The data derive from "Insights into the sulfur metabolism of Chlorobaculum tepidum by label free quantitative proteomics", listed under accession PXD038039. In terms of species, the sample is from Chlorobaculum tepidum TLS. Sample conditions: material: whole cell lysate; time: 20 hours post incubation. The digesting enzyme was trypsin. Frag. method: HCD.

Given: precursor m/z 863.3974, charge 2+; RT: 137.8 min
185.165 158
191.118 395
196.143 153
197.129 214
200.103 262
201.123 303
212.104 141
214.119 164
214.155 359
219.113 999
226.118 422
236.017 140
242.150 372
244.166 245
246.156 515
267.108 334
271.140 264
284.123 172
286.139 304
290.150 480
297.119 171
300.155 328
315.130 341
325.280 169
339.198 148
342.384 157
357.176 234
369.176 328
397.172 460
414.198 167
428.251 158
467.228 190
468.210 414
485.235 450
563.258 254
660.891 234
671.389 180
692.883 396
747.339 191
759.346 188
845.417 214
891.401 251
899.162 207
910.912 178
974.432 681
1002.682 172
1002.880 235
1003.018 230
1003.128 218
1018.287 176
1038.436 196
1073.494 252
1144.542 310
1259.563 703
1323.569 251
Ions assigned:
| m/z | ion |
|---|---|
| 246.16 | y2 |
| 563.26 | y4 |
| 891.40 | y7 |
| 1038.44 | y8 |
| 1323.57 | y11 |
| 219.11 | b2 |
| 290.15 | b3 |
| 759.35 | y6-H2O |
| 974.43 | y8-CH4SO |
| 1144.54 | y10-CH4SO |
| 1259.56 | y11-CH4SO |
| 191.12 | a2 |
| 286.14 | internal-DAV |
| 300.16 | internal-ALD |
Match: FAALDAVM[+15.9949]NVDW[+15.9949]DAR
Confidence: medium
Measured neutral mass: 1724.780 Da